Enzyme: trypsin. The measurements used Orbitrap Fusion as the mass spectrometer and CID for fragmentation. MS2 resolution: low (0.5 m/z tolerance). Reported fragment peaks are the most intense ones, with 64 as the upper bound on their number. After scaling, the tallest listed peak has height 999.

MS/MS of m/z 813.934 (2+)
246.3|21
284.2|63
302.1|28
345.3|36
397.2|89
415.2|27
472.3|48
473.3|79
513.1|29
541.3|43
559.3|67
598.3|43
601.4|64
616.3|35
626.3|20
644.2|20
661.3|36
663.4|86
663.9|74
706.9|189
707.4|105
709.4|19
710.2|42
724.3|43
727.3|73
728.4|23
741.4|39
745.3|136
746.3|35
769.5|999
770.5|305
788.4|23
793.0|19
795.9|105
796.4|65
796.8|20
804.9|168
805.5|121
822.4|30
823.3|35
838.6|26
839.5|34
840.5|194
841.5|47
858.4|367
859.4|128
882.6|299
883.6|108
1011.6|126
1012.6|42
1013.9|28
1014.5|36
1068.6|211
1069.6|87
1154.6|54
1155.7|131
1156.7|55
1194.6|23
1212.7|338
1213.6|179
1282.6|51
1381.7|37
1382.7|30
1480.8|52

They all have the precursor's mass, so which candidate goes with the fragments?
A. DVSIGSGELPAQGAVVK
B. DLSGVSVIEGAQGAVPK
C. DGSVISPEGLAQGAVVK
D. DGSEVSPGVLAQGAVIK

A

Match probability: 0.99
Assignments:
  246.3 y2
  345.3 y3
  473.3 y5
  601.4 y6
  769.5 y8
  882.6 y9
  1011.6 y10
  1068.6 y11
  1155.7 y12
  1212.7 y13
  663.4 y14^2
  706.9 y15^2
  302.1 b3
  415.2 b4
  472.3 b5
  559.3 b6
  616.3 b7
  745.3 b8
  858.4 b9
  1154.6 b12
  1282.6 b14
  1381.7 b15
  1480.8 b16
  284.2 b3-H2O
  397.2 b4-H2O
  541.3 b6-H2O
  598.3 b7-H2O
  727.3 b8-H2O
  840.5 b9-H2O
  804.9 precursor-H2O^2
  746.3 b8 iso1
  770.5 y8 iso1
  841.5 b9-H2O iso1
  859.4 b9 iso1
  883.6 y9 iso1
  1012.6 y10 iso1
  1069.6 y11 iso1
  1156.7 y12 iso1
  1213.6 y13 iso1
  1382.7 b15 iso1